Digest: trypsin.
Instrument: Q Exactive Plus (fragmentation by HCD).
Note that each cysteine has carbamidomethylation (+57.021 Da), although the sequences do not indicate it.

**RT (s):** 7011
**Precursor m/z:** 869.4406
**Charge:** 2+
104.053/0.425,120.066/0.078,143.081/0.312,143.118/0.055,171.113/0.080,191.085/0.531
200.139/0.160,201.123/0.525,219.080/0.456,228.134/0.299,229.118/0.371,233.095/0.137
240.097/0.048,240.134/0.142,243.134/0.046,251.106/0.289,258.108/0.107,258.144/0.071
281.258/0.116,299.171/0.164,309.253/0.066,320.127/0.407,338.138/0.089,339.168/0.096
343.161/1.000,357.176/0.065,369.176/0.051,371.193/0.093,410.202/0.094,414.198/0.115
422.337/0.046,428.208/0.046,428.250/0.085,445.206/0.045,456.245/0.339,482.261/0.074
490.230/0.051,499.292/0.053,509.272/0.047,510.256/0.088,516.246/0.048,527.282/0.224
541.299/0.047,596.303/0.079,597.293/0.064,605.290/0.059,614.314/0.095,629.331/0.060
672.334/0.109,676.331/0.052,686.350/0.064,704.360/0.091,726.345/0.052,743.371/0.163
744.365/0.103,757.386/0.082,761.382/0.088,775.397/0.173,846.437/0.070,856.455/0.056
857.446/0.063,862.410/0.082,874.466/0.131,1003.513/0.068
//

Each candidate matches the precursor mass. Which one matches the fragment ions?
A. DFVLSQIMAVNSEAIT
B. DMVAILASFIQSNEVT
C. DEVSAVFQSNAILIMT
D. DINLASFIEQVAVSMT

Candidate D, DINLASFIEQVAVSMT. Matched b and y ions stand at 1 for A, 1 for B, 2 for C and 11 for D.

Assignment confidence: 99%
Ion assignments: immonium M = 104.053, y1 = 120.066, int. VA-CO = 143.118, int. VA = 171.113, int. SM-CO = 191.085, int. IN-CO = 200.139, a2 = 201.123, int. SM = 219.080, int. IN = 228.134, b2 = 229.118, y2-H2O = 233.095, int. EQ-H2O = 240.097, int. AVS-H2O = 240.134, int. IE = 243.134, y2 = 251.106, int. EQ = 258.108, int. AVS = 258.144, int. NLA = 299.171, y3-H2O = 320.127, y3 = 338.138, int. EQV-H2O = 339.168, b3 = 343.161, int. EQV = 357.176, int. IEQ = 371.193, a4 = 428.250, b4 = 456.245, y5-H2O = 490.230, b5-H2O = 509.272, b5-NH3 = 510.256, b5 = 527.282, b6-H2O = 596.303, b6-NH3 = 597.293, b6 = 614.314, b7-H2O = 743.371, b7 = 761.382, b8-H2O = 856.455, b8-NH3 = 857.446, b8 = 874.466, b9 = 1003.513